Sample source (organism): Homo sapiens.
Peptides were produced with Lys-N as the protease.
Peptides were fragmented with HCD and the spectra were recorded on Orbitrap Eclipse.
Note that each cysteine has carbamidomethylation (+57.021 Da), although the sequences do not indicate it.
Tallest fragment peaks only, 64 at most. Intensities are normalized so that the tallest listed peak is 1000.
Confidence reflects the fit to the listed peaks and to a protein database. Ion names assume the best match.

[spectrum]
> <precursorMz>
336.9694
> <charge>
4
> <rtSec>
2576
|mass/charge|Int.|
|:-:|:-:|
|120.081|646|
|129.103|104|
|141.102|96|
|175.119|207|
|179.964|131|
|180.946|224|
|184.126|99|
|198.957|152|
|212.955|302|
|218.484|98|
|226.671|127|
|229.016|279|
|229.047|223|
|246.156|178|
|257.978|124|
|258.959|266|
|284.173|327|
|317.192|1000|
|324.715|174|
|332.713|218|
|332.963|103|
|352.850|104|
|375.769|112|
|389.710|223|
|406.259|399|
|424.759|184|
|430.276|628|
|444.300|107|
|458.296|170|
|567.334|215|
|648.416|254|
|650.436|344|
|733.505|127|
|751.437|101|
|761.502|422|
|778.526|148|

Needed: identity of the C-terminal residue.
Arginine [R].

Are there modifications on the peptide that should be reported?
None.

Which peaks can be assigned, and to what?
y(1) (175.119), b(3)-NH3++ (184.126), y(2) (246.156), y(5)++ (284.173), y(3) (317.192), b(6)-NH3++ (324.715), parent-NH3++++ (332.713), parent-NH3++++ 13C (332.963), y(11)+++ (406.259), y(8)++ (424.759), y(4) (430.276), b(8)++ (458.296), y(5) (567.334), b(6)-NH3 (648.416), b(7)-NH3 (761.502), b(7) (778.526)

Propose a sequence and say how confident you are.
KVRLPALHIAAR
Est. probability: 0.99

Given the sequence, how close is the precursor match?
Theoretical m/z = 336.9701, thus error = -2.1 ppm.

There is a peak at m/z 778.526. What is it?
Identity of m/z 778.526: b(7) - the first 7 residues (KVRLPAL), charge 1+.

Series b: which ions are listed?
b7 and b8.